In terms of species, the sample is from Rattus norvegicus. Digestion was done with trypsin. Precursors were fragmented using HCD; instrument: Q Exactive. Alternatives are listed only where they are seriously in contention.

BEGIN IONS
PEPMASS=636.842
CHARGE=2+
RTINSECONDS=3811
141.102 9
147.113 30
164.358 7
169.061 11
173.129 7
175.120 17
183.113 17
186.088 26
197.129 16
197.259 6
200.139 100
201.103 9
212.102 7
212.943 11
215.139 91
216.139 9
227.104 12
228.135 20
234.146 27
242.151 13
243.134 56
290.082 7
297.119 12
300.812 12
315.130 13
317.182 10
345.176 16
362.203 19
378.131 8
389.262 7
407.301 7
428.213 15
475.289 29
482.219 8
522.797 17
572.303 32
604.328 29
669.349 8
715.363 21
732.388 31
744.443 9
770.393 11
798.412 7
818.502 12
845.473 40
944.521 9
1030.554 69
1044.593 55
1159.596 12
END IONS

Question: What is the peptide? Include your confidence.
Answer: LEGQLQELQSK
Confidence: 99%

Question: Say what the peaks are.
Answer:
* 147.113 = y1+
* 186.088 = int. GQ
* 215.139 = a2+
* 234.146 = y2+
* 242.151 = int. QL
* 243.134 = b2+
* 297.119 = int. EGQ-H2O
* 315.130 = int. EGQ
* 345.176 = y3-NH3+
* 362.203 = y3+
* 428.213 = b4+
* 475.289 = y4+
* 604.328 = y5+
* 669.349 = b6+
* 715.363 = y6-NH3+
* 732.388 = y6+
* 845.473 = y7+
* 1030.554 = y9+
* 1159.596 = y10+

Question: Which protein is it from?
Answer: Myosin heavy chain 11 (Myh11, A0A8I5ZNN9), residues 1264 to 1274.

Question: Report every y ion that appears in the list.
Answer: y1, y2, y3, y4, y5, y6, y7, y9 and y10.

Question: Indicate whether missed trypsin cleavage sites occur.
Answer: There are none.